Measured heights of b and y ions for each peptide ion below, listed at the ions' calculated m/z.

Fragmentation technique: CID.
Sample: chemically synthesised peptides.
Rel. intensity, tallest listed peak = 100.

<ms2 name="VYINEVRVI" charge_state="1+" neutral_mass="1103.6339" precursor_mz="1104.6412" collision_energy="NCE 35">
<mz_array>874.478 486.340 973.547 619.309 718.377 842.509 387.271 615.382 729.425 1005.573 490.266 376.223</mz_array>
<intensity_array>100 51 37 12 10 8 5 5 5 3 2 1</intensity_array>
<assignment>"b7+" "y4+" "b8+" "b5+" "b6+" "y7+" "y3+" "y5+" "y6+" "y8+" "b4+" "b3+"</assignment>
</ms2>

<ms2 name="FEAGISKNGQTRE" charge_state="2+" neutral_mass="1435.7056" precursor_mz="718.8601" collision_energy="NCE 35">
<mz_array>580.805 704.332 919.459 590.289 645.333 832.427 545.286 405.177 1089.565 518.261 1160.602 277.118 460.233 1032.511 348.155 516.775 605.293 733.388 416.717 533.268 567.283</mz_array>
<intensity_array>100 72 63 20 15 15 14 8 8 7 7 6 6 6 5 5 4 4 3 2 2</intensity_array>
<assignment>"y11++" "y6+" "y8+" "y5+" "b12++" "y7+" "y10++" "b4+" "y10+" "b5+" "y11+" "b2+" "y8++" "b10+" "b3+" "y9++" "b6+" "b7+" "y7++" "y4+" "b11++"</assignment>
</ms2>

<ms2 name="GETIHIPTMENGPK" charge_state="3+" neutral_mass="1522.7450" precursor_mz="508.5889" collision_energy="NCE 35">
<mz_array>669.348 437.210 490.747 493.752 187.071 618.824 675.313 425.227 544.273 651.346 562.282 873.413 288.119 776.361</mz_array>
<intensity_array>100 31 21 15 10 10 10 8 8 8 5 5 3 3</intensity_array>
<assignment>"y12++" "y8++" "b9++" "y9++" "b2+" "y11++" "y6+" "b8++" "y5+" "b6+" "y10++" "y8+" "b3+" "y7+"</assignment>
</ms2>

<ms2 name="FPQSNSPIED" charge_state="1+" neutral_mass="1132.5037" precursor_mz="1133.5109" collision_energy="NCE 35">
<mz_array>1000.473 661.294 871.431 473.224 986.443 574.262 889.390 560.256 761.331 460.219 373.187 674.299 758.347</mz_array>
<intensity_array>100 84 60 41 31 26 21 17 15 13 8 7 7</intensity_array>
<assignment>"b9+" "b6+" "b8+" "y4+" "y9+" "b5+" "y8+" "y5+" "y7+" "b4+" "b3+" "y6+" "b7+"</assignment>
</ms2>

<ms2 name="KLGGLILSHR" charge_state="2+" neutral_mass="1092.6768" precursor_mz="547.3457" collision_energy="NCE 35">
<mz_array>852.505 483.298 965.589 512.294 625.378 399.210 426.756 919.572 469.313 582.397 175.119 695.481 738.462 795.484 242.186 313.193 312.178 460.290 235.160 299.208 356.229 369.735 398.245 782.513</mz_array>
<intensity_array>100 70 54 43 40 24 24 21 17 16 13 13 11 11 8 8 6 6 5 3 3 3 3 3</intensity_array>
<assignment>"y8+" "y9++" "y9+" "y4+" "y5+" "y3+" "y8++" "b9+" "b5+" "b6+" "y1+" "b7+" "y6+" "y7+" "b2+" "y5++" "y2+" "b9++" "b5++" "b3+" "b4+" "y6++" "y7++" "b8+"</assignment>
</ms2>

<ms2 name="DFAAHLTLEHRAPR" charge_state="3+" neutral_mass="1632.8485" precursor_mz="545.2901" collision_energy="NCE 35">
<mz_array>615.347 650.865 318.688 686.384 490.275 263.103 334.140 655.320 405.177 998.494 175.119 636.369 646.331 343.209 439.751 499.310 546.817 730.376 383.209 681.849 172.108 272.172 568.280 756.367 759.918 765.411</mz_array>
<intensity_array>100 69 56 53 43 19 16 9 8 7 6 6 6 5 5 5 5 4 3 3 2 2 2 2 2 2</intensity_array>
<assignment>"y10++" "y11++" "y5++" "y12++" "y8++" "b2+" "b3+" "b6+" "b4+" "b9+" "y1+" "y5+" "b11++" "y3+" "y7++" "y4+" "y9++" "b13++" "y6++" "b12++" "y3++" "y2+" "b10++" "b7+" "y13++" "y6+"</assignment>
</ms2>

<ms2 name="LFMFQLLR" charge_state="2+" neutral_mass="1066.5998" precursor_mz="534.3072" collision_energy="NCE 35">
<mz_array>807.455 676.414 261.160 404.231 288.203 392.200 893.495 401.287 529.346 780.411 175.119 667.327 954.523 477.765</mz_array>
<intensity_array>100 38 33 12 11 10 10 9 9 8 5 5 5 4</intensity_array>
<assignment>"y6+" "y5+" "b2+" "y6++" "y2+" "b3+" "b7+" "y3+" "y4+" "b6+" "y1+" "b5+" "y7+" "y7++"</assignment>
</ms2>

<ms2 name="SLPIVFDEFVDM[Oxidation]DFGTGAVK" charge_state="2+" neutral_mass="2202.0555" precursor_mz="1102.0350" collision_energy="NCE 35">
<mz_array>1001.977 1056.467 1155.535 1693.741 1302.604 1546.673 679.377 941.440 1431.646 532.309 794.404 1792.810 1048.535 1262.630 1671.761 1147.603 1524.693 1058.519 901.467 374.240 475.287 510.329 772.424 896.909 1409.666 1829.830 411.260 657.397 1728.783 1957.889 847.374 773.840 953.451 1886.852 1905.894</mz_array>
<intensity_array>100 96 46 46 40 34 33 27 25 22 20 13 12 12 12 11 11 9 8 7 6 6 5 5 5 5 4 4 4 4 3 2 2 2 2</intensity_array>
<assignment>"y18++" "y10+" "y11+" "y15+" "y12+" "y14+" "y7+" "y9+" "y13+" "y6+" "y8+" "y16+" "b9+" "b11+" "b14+" "b10+" "b13+" "y19++" "b8+" "y4+" "y5+" "b5+" "b7+" "y16++" "b12+" "b16+" "b4+" "b6+" "b15+" "b18+" "y15++" "y14++" "y17++" "b17+" "y17+"</assignment>
</ms2>

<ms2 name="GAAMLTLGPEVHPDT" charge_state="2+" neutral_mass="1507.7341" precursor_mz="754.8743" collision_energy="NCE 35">
<mz_array>851.389 794.368 658.359 695.345 697.315 964.473 1065.521 715.381 726.364 469.204 545.275 1040.544 655.326 1178.605 444.228 637.832 690.845 332.145 568.273 1177.603 331.143 589.305 589.806 426.198 533.264 812.433 941.476</mz_array>
<intensity_array>100 46 27 27 23 22 22 21 11 9 8 8 7 7 6 4 4 3 3 3 2 2 2 1 1 1 1</intensity_array>
<assignment>"y8+" "y7+" "b7+" "b14++" "y6+" "y9+" "y10+" "b8+" "y14++" "y4+" "b6+" "b11+" "y12++" "y11+" "b5+" "b13++" "y13++" "y3+" "y5+" "b12+" "b4+" "b12++" "y11++" "y8++" "y10++" "b9+" "b10+"</assignment>
</ms2>